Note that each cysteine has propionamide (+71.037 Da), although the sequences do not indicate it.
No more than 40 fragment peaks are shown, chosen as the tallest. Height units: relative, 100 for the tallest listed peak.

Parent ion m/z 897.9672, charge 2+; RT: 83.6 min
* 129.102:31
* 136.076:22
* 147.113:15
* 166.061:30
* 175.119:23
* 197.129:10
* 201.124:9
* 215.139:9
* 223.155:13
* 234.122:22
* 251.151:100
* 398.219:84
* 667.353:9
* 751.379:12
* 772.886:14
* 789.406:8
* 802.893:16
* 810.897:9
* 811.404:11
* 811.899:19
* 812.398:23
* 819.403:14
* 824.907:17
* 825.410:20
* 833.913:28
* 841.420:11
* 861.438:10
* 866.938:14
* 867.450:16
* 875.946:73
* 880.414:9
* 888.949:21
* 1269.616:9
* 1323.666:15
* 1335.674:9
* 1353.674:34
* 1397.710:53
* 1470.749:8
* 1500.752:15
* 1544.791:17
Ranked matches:
- IHFPLATYAPVISAEK with a potassium ion in place of a proton (+37.956 Da); the site is not settled	0.40
Precursor neutral mass: 1793.920 Da
What each peak is: y1-H2O at 129.10 | immonium Y at 136.08 | y1 at 147.11 | int. PV at 197.13 | int. IS at 201.12 | a2 at 223.16 | b2 at 251.15 | b3 at 398.22 | y14(2+) at 772.89 | b15(2+) at 824.91 | b15(2+) 13C at 825.41 | y15(2+) at 841.42 | parent-H2O(2+) at 888.95 | y13 at 1397.71 | y14 at 1544.79

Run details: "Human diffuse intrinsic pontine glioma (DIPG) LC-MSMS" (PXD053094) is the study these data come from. The sample under study is from Homo sapiens. Recorded for this sample: material: anti-Flag immunoprecipitate from whole-cell lysate; extract: Flag affinity pull-down, SDS-PAGE gel bands. Digestion was done with trypsin. Instrument used: Q Exactive HF. Fragmentation used: HCD.